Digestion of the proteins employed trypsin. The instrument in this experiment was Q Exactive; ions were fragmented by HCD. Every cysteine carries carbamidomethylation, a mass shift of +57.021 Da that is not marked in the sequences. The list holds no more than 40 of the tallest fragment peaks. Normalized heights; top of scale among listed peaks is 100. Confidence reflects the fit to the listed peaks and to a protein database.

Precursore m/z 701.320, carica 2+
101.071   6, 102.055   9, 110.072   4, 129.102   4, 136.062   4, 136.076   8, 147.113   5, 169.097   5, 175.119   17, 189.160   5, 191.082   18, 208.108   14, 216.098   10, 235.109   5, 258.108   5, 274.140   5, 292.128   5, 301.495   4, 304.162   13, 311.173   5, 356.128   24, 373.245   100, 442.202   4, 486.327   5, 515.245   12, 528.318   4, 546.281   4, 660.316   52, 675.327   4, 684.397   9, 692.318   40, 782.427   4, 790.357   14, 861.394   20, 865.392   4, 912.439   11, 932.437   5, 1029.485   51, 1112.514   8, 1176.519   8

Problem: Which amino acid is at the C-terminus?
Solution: Arginine, i.e. R.

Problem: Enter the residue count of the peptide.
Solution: Its length is 12 residues.

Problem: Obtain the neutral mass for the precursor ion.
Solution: 1400.625 Da, which is the difference m/z − 1.00728 multiplied by 2.

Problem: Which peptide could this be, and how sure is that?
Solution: QPM[Oxidation]PAADELEER (almost certain)

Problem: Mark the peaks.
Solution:
- 175.12: y1
- 304.16: y2
- 546.28: y4
- 675.33: y5
- 790.36: y6
- 861.39: y7
- 932.44: y8
- 1029.49: y9
- 515.25: y9²⁺
- 1176.52: y10
- 1112.51: y10-CH4SO
- 208.11: b2-H2O
- 356.13: b3-NH3
- 101.07: a1
- 692.32: p-H2O²⁺
- 169.10: int. PA
- 258.11: int. AAD
- 102.06: imm(E)

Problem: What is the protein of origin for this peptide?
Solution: Formin like 1 (FMNL1, A0A8V0ZV84, Gallus gallus), residues 136 to 147.

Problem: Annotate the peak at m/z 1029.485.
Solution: That peak, m/z 1029.485, is y9: the last 9 residues (PAADELEER), charge 1+.

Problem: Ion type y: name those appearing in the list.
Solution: y1, y2, y4, y5, y6, y7, y8, y9 and y10.

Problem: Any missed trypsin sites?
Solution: No missed cleavages.